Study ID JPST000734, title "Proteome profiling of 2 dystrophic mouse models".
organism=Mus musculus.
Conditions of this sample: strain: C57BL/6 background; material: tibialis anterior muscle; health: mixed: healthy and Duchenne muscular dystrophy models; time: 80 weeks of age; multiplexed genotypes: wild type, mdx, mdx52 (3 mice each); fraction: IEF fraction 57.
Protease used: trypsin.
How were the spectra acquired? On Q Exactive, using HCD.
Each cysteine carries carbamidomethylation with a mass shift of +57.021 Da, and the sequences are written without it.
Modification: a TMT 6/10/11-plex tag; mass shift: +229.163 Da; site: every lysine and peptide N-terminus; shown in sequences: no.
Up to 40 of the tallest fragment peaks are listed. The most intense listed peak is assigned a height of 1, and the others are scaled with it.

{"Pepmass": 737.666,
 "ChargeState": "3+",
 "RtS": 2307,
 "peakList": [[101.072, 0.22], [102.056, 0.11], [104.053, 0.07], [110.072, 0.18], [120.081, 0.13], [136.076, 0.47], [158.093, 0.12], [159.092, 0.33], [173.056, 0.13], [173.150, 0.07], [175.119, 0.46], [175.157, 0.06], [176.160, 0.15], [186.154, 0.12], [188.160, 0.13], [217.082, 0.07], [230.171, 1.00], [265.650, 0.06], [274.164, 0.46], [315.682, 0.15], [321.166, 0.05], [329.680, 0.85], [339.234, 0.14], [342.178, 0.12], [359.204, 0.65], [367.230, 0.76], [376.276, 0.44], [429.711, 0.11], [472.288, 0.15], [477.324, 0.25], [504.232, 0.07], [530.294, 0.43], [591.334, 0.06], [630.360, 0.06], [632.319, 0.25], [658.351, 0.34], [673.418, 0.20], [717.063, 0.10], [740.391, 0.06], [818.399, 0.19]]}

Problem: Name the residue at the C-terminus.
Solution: Arginine [R].

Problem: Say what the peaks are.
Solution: 175.119 [y1 +R], 359.204 [y3 +PS], 472.288 [y4 +I], 632.319 [y5 +C], 818.399 [y6 +W], 367.230 [b1 +H], 530.294 [b2 +Y], 265.650 [b2^2], 658.351 [b3 +Q], 329.680 [b3^2], 158.093 [y1-NH3], 342.178 [y3-NH3], 321.166 [b3-NH3^2], 429.711 [b5-H2O^2], 339.234 [a1], 630.360 [a3], 217.082 [int SE], 101.072 [imm(Q)], 102.056 [imm(E)], 104.053 [imm(M)], 110.072 [imm(H)], 136.076 [imm(Y)], 159.092 [imm(W)], 230.171 [tag ion]

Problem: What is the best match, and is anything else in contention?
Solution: {"HYQMSSEADDWCIPSR": 0.99}

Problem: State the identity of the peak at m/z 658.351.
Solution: What appears at m/z 658.351 is b3, namely the first 3 residues (HYQ), charge 1+.

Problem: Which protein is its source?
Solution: [Pyruvate dehydrogenase (acetyl-transferring)] kinase isozyme 4, mitochondrial (Pdk4, O70571), residues 385 to 400.

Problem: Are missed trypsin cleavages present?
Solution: Missed cleavages: none.